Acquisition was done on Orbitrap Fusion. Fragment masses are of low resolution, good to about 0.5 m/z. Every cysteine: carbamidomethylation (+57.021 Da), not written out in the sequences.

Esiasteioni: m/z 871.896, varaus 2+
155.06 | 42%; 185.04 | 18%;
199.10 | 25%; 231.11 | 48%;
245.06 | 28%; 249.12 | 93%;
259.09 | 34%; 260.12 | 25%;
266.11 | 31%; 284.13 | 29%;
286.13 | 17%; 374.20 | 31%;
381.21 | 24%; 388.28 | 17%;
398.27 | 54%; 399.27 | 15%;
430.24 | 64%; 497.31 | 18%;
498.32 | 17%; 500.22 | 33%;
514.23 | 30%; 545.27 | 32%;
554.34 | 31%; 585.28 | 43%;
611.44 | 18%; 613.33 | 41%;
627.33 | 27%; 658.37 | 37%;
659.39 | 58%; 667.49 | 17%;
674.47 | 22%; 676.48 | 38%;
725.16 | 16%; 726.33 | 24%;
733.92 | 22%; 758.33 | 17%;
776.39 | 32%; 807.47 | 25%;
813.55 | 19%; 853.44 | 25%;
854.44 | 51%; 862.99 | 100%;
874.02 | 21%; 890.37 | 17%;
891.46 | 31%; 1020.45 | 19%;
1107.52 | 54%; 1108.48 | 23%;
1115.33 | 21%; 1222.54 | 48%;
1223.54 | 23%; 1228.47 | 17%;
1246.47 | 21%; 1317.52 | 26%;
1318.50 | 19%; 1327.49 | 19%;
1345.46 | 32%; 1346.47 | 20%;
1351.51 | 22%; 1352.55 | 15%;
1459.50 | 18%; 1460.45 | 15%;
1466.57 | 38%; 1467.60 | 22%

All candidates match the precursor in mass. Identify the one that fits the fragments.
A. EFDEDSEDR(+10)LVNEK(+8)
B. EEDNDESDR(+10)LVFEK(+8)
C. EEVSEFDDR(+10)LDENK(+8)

It is A, EFDEDSEDR(+10)LVNEK(+8). Matches (b and y ions) = 19 for A, 6 for B and 6 for C.

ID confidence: very high, 99%
Interpreted peaks: 155.06 = y1, 249.12 = a2, 259.09 = b2-H2O, 266.11 = y2-H2O, 284.13 = y2, 381.21 = y3-NH3, 398.27 = y3, 399.27 = y3 isotope, 497.31 = y4, 554.34 = y9++, 676.48 = y11++, 733.92 = y12++, 758.33 = y6-H2O, 776.39 = y6, 807.47 = y13++, 862.99 = parent-H2O++, 891.46 = y7, 1020.45 = y8, 1107.52 = y9, 1108.48 = y9 isotope, 1115.33 = b9-H2O, 1222.54 = y10, 1223.54 = y10 isotope, 1228.47 = b10-H2O, 1246.47 = b10, 1317.52 = a11, 1327.49 = b11-H2O, 1345.46 = b11, 1346.47 = b11 isotope, 1351.51 = y11, 1352.55 = y11 isotope, 1459.50 = b12, 1460.45 = b12 isotope, 1466.57 = y12, 1467.60 = y12 isotope